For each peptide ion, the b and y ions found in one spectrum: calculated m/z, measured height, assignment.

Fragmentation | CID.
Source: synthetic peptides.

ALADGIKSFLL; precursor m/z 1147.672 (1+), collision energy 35
371.193 | 2 (b4+)
428.214 | 4 (b5+)
541.298 | 23 (b6+)
607.381 | 24 (y5+)
669.393 | 10 (b7+)
720.465 | 6 (y6+)
756.425 | 26 (b8+)
777.487 | 36 (y7+)
892.514 | 8 (y8+)
903.493 | 48 (b9+)
963.551 | 11 (y9+)
1016.578 | 100 (b10+)

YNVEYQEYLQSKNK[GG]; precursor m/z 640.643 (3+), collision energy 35
261.156 | 15 (y1+)
278.114 | 36 (b2+)
295.666 | 1 (y4++)
359.696 | 5 (y5++)
375.199 | 8 (y2+)
377.182 | 11 (b3+)
416.238 | 6 (y6++)
497.769 | 4 (y7++)
503.294 | 9 (y3+)
506.225 | 9 (b4+)
562.291 | 6 (y8++)
590.326 | 36 (y4+)
626.320 | 13 (y9++)
669.288 | 4 (b5+)
707.852 | 45 (y10++)
718.384 | 29 (y5+)
772.373 | 59 (y11++)
773.365 | 40 (b12++)
797.346 | 5 (b6+)
821.907 | 100 (y12++)
830.386 | 7 (b13++)
831.468 | 11 (y6+)
878.929 | 17 (y13++)
926.389 | 16 (b7+)
994.532 | 3 (y7+)
1089.452 | 16 (b8+)
1202.536 | 3 (b9+)

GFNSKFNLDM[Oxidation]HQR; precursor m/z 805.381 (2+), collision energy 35
303.178 | 10 (y2+)
406.172 | 14 (b4+)
440.236 | 14 (y3+)
534.267 | 10 (b5+)
538.751 | 5 (y8++)
587.272 | 76 (y4+)
602.798 | 14 (y9++)
646.314 | 24 (y10++)
681.336 | 29 (b6+)
702.299 | 29 (y5+)
703.336 | 29 (y11++)
795.378 | 19 (b7+)
815.383 | 10 (y6+)
908.462 | 14 (b8+)
929.426 | 62 (y7+)
1023.489 | 67 (b9+)
1076.494 | 100 (y8+)
1170.525 | 5 (b10+)
1204.589 | 10 (y9+)
1307.584 | 10 (b11+)
1435.642 | 10 (b12+)

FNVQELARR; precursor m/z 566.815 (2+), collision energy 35
175.119 | 33 (y1+)
258.174 | 8 (y4++)
262.119 | 100 (b2+)
322.696 | 3 (y5++)
331.220 | 3 (y2+)
361.187 | 29 (b3+)
386.725 | 13 (y6++)
402.257 | 8 (y3+)
436.259 | 41 (y7++)
479.759 | 1 (b8++)
489.246 | 8 (b4+)
493.281 | 25 (y8++)
515.341 | 46 (y4+)
618.288 | 11 (b5+)
644.384 | 13 (y5+)
731.372 | 5 (b6+)
772.442 | 13 (y6+)
802.409 | 4 (b7+)
871.511 | 5 (y7+)
958.510 | 96 (b8+)

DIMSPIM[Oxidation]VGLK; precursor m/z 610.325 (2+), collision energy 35
229.118 | 16 (b2+)
260.197 | 2 (y2+)
317.218 | 8 (y3+)
360.159 | 14 (b3+)
387.233 | 4 (y7++)
416.287 | 5 (y4+)
430.749 | 3 (y8++)
447.191 | 22 (b4+)
496.269 | 100 (y9++)
544.244 | 3 (b5+)
552.811 | 5 (y10++)
563.322 | 6 (y5+)
657.328 | 3 (b6+)
773.459 | 44 (y7+)
804.363 | 4 (b7+)
860.491 | 66 (y8+)
903.431 | 9 (b8+)
960.453 | 6 (b9+)
991.531 | 38 (y9+)
1073.537 | 8 (b10+)

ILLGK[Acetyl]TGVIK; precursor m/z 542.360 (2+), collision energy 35
227.175 | 37 (b2+)
260.197 | 8 (y2+)
284.197 | 1 (b5++)
340.259 | 10 (b3+)
344.224 | 2 (y6++)
359.265 | 4 (y3+)
363.231 | 1 (b7++)
397.281 | 11 (b4+)
412.766 | 6 (b8++)
416.287 | 7 (y4+)
429.276 | 78 (y8++)
469.308 | 6 (b9++)
485.818 | 24 (y9++)
517.334 | 14 (y5+)
567.386 | 5 (b5+)
668.434 | 5 (b6+)
687.440 | 6 (y6+)
725.456 | 6 (b7+)
744.461 | 51 (y7+)
824.524 | 15 (b8+)
857.545 | 100 (y8+)
937.608 | 17 (b9+)
970.630 | 5 (y9+)

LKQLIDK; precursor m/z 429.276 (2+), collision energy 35
147.113 | 8 (y1+)
242.186 | 26 (b2+)
244.658 | 14 (y4++)
262.140 | 13 (y2+)
308.687 | 2 (y5++)
356.224 | 2 (b6++)
370.245 | 13 (b3+)
372.734 | 27 (y6++)
375.224 | 11 (y3+)
483.329 | 15 (b4+)
488.308 | 24 (y4+)
596.413 | 13 (b5+)
616.366 | 100 (y5+)
711.440 | 27 (b6+)
744.461 | 9 (y6+)